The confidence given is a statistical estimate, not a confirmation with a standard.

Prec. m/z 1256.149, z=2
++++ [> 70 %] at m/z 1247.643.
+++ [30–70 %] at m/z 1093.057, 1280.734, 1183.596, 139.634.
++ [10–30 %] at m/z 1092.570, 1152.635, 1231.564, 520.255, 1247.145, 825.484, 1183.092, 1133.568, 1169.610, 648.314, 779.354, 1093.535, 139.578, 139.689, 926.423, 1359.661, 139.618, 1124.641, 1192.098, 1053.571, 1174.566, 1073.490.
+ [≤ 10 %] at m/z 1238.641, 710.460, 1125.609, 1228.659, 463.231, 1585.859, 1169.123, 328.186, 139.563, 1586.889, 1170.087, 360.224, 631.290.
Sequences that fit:
1. VLDILRDNNVKGTFFMQGCNVK [0.99]
Monoisotopic mass: 2510.2774 Da
Observed mass: 2510.283 Da
Order taken from the database: V1-D3, I4-R6, G12-T13
Interpreted peaks: [(360.224, "y3"), (463.231, "y4"), (520.255, "y5"), (648.314, "y6"), (779.354, "y7"), (926.423, "y8"), (1073.490, "y9"), (1231.564, "y11"), (1359.661, "y12"), (328.186, "b3"), (710.460, "b6"), (825.484, "b7"), (1053.571, "b9"), (1152.635, "b10"), (1280.734, "b11"), (1585.859, "b14"), (1133.568, "b20++"), (1183.092, "b21++"), (631.290, "y6-NH3"), (1124.641, "a10"), (1247.145, "p-H2O++"), (1247.643, "p-NH3++"), (1183.596, "b21++ isotope")]

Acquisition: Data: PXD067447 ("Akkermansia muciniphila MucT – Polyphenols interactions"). The sample was obtained from Akkermansia muciniphila ATCC BAA-835. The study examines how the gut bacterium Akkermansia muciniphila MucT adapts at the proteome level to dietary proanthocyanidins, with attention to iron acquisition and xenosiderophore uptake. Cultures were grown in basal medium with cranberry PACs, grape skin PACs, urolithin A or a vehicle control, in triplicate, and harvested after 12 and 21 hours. Sample conditions: strain: MucT (ATCC BAA-835); material: cells; medium: basal medium; treatment: vehicle control; time: 12 h. Peptides were generated by digestion with trypsin. Tandem mass spectra were obtained on Orbitrap Exploris 480 by means of HCD fragmentation.